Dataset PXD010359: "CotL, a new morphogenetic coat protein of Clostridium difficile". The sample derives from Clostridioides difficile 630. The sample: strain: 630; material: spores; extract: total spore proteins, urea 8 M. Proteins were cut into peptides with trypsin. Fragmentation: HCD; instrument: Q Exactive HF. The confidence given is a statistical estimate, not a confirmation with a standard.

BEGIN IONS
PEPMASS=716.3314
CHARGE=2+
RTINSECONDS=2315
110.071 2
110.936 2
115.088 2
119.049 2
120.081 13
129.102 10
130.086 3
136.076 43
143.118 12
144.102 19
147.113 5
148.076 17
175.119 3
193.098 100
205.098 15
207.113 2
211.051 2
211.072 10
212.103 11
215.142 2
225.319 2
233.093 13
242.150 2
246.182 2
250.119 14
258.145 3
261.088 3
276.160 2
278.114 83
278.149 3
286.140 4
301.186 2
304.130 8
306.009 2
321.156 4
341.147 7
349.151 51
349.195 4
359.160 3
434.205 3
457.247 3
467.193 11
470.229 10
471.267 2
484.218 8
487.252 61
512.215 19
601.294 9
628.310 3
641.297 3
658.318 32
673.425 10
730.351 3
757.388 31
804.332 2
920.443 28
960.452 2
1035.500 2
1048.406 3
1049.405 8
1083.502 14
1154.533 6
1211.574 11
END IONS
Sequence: [Carbamidomethyl]-YGAYYVGNPNEK (0.90)
Chemical formula: C65H90N16O21
Monoisotopic mass: 1430.6466 Da
Matched intensity: 74%
Cleavages seen: 10 of 11
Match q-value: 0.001
From protein: Delta-lactam-biosynthetic de-N-acteylase (CD630_14300, Q18BV2)
Species: Clostridioides difficile
Measured neutral mass: 1430.648 Da
Residues whose order the peaks leave open: P9-N10
Interpreted peaks: {"129.102": "y1-H2O+", "130.086": "y1-NH3+", "136.076": "imm(Y)", "147.113": "y1+", "193.098": "a1+", "212.103": "int NP", "250.119": "a2+", "258.145": "y2-H2O+", "276.160": "y2+", "278.114": "b2+", "321.156": "a3+", "341.147": "int PNE", "349.151": "b3+", "434.205": "int YVGN", "470.229": "y4-NH3+", "484.218": "a4+", "487.252": "y4+", "512.215": "b4+", "601.294": "y5+", "641.297": "y6-NH3+", "658.318": "y6+", "757.388": "y7+", "920.443": "y8+", "1083.502": "y9+", "1154.533": "y10+", "1211.574": "y11+"}